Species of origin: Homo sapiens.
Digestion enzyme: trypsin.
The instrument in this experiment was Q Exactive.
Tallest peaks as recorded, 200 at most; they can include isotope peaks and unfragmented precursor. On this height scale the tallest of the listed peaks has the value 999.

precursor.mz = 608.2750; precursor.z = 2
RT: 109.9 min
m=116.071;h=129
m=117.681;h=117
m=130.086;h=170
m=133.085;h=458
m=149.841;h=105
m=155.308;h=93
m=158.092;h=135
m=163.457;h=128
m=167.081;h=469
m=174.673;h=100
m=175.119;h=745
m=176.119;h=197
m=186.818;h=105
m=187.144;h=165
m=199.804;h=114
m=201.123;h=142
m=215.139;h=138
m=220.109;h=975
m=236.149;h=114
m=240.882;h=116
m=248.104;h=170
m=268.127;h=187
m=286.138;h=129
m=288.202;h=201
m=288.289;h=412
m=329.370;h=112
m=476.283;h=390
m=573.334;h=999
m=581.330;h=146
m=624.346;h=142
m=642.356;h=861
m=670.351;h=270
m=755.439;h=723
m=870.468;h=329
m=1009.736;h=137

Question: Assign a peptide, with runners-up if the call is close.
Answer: {"[TMT6plex]-VM[Oxidation]PDS[Phospho]WR": "good, 95%"}

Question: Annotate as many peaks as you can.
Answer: 158.092 is y1-NH3, 175.119 is y1, 476.283 is b2, 573.334 is b3, 670.351 is b4-H2O